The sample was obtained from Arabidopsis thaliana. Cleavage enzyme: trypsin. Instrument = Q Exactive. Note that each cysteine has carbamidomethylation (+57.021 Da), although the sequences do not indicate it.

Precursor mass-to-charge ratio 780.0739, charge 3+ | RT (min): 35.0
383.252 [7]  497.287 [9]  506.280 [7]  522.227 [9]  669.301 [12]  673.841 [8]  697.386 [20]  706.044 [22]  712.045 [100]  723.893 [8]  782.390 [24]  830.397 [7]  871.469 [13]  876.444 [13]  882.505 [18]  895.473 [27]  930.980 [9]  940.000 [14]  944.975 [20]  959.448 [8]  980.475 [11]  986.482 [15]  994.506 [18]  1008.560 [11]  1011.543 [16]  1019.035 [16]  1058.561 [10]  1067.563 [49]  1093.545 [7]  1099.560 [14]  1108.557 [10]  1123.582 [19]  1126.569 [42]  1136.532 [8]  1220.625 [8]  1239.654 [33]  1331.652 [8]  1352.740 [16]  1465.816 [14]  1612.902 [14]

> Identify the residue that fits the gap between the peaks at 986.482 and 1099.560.
Peak-to-peak difference 113.078; matches leucine or isoleucine (L/I), residue mass 113.084.

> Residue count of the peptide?
Number of residues: 20.

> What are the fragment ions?
712.05 is y_18^3, 1067.56 is y_18^2, 1126.57 is y_9, 1239.65 is y_10, 697.39 is y_5, 882.51 is y_7, 994.51 is y_8-NH3, 1011.54 is y_8, 1352.74 is y_11, 1019.04 is y_17^2, 986.48 is b_9, 940.00 is y_15^2, 1612.90 is y_13, 1099.56 is b_10, 1465.82 is y_12, 871.47 is y_14^2, 669.30 is internal PGTHEF, 1108.56 is y_9-H2O, 1058.56 is y_18-H2O^2, 506.28 is y_8^2

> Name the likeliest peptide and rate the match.
GFPGTHEFLLLDEGKWQHVK
Certainty: secure, 99%